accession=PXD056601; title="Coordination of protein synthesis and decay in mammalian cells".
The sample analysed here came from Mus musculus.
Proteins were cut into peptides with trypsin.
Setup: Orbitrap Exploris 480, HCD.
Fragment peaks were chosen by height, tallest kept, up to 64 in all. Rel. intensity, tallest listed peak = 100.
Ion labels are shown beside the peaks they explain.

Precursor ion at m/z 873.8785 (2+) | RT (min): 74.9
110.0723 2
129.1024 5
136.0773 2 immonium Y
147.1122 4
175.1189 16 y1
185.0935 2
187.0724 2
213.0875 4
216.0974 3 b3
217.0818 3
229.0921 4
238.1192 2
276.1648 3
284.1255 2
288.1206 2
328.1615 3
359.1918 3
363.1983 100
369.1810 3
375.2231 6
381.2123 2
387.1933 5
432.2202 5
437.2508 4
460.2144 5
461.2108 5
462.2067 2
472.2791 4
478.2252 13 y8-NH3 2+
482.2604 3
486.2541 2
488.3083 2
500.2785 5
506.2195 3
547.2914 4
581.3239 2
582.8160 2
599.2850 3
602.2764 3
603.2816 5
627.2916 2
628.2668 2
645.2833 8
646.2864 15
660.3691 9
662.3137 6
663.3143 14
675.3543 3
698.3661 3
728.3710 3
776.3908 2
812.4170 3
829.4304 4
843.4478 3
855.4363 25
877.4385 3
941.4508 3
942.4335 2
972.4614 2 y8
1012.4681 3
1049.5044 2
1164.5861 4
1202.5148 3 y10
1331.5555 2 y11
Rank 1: SGAAEEDDSGVEVYYR - high, 90%
Modifications: none
Formula: C73H107N19O31
Mass error: +2.5 ppm
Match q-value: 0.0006
From protein: Protein RRP5 homolog (Pdcd11, Q6NS46)
Position in protein: 1482-1497
Taxon: Mus musculus
Precursor neutral mass: 1745.742 Da